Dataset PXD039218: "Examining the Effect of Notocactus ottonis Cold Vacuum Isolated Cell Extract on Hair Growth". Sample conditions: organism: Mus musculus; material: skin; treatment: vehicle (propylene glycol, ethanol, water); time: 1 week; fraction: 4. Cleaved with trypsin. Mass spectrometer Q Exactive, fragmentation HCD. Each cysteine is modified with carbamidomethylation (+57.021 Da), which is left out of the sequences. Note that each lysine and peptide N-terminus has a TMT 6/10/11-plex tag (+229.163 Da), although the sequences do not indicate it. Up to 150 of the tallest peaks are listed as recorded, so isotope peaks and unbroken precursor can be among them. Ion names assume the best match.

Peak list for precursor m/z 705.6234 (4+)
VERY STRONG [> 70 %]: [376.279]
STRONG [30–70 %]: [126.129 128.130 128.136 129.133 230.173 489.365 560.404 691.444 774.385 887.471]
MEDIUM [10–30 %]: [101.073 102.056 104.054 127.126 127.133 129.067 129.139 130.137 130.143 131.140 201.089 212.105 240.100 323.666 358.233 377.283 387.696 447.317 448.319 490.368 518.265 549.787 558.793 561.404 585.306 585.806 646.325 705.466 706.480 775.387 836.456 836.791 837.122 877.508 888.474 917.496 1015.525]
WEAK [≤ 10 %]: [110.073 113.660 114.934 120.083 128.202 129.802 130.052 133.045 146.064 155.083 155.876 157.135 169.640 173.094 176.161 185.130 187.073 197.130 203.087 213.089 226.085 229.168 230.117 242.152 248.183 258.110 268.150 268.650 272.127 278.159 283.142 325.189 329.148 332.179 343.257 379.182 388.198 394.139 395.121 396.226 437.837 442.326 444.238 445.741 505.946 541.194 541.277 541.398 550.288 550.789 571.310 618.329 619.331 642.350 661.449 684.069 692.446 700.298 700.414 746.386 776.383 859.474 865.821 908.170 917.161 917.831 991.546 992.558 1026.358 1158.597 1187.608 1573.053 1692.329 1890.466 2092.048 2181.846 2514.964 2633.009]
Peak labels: 376.279 y1, 489.365 y2, 560.404 y3, 691.444 y4, 877.508 y6, 991.546 y7, 358.233 b1, 518.265 b2, 646.325 b3, 774.385 b4, 887.471 b5, 1015.525 b6, 1187.608 b8, 618.329 a3, 746.386 a4, 859.474 a5, 155.083 internal-TA-H2O, 157.135 internal-AI-CO, 173.094 internal-TA, 185.130 internal-AI, 187.073 internal-GE, 201.089 internal-AE, 203.087 internal-MA, 212.105 internal-QT-H2O, 230.117 internal-QT, 240.100 internal-EQ-H2O, 242.152 internal-QL, 258.110 internal-EQ, 272.127 internal-AEA, 329.148 internal-AEQ, 101.073 immonium Q, 102.056 immonium E, 104.054 immonium M, 133.045 immonium C(cam), 230.173 intact tag, 126.129 reporter, 127.126 reporter, 127.133 reporter, 128.130 reporter, 128.136 reporter, 129.133 reporter, 129.139 reporter, 130.137 reporter, 130.143 reporter, 131.140 reporter, 377.283 y1 iso1, 490.368 y2 iso1, 561.404 y3 iso1, 692.446 y4 iso1, 775.387 b4 iso1, 776.383 b4 iso2, 888.474 b5 iso1, 992.558 y7 iso1
Proposed peptide: QCQQLQTAIAEAEQNGEMALK
Chance of being right: 0.99
Modifications: only the fixed ones
Monoisotopic mass: 2818.4359 Da
Precursor mass error: +10.1 ppm
Intensity explained: 64%
Protein match: Keratin, type II cytoskeletal 79 (Krt79, Q8VED5)
Protein positions: 378-398
Observed mass: 2818.464 Da